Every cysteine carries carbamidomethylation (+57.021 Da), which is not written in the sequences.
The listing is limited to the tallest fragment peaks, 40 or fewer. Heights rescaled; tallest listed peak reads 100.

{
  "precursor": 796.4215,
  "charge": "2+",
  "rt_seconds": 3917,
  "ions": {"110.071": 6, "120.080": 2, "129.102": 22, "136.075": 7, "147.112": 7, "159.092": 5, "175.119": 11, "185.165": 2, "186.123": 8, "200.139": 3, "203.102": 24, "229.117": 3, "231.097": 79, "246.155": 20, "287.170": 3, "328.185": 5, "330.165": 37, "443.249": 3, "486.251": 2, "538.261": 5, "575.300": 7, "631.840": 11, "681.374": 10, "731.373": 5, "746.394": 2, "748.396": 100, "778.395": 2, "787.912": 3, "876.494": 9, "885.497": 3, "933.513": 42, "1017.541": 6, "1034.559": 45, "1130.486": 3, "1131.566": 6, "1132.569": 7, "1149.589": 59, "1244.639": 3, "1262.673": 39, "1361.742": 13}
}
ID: TEVLDTGKPIYEAR
Probability: 99%
Modified residues: none
Calculated monoisotopic mass: 1590.8253 Da
Intensity explained: 89%
Observed mass: 1590.828 Da
Stretches of unproven order: T1-E2, P9-I10, Y11-E12
Fragment assignments: 748.396 y6, 231.097 b2, 1149.589 y10, 1034.559 y9, 933.513 y8, 1262.673 y11, 330.165 b3, 203.102 a2, 246.155 y2, 1361.742 y12, 175.119 y1, 631.840 y11^2+, 681.374 y12^2+, 876.494 y7, 186.123 int(GK), 575.300 y10^2+, 1132.569 y10-NH3, 136.075 Y immonium, 1017.541 y9-NH3, 538.261 y4, 328.185 int(VLD), 731.373 y6-NH3, 443.249 b4, 287.170 int(TGK), 229.117 int(EV), 787.912 parent-NH3^2+

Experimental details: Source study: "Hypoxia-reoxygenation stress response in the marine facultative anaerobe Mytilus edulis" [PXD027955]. Species sampled: Mytilus edulis. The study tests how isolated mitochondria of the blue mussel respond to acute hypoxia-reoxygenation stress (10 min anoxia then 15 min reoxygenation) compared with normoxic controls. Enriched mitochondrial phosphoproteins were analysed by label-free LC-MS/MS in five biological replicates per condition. Experimental condition: material: digestive gland mitochondria; extract: phosphoprotein enrichment; treatment: hypoxia-reoxygenation (10 min anoxia, 15 min reoxygenation). Protease: trypsin. Which instrument? Q Exactive.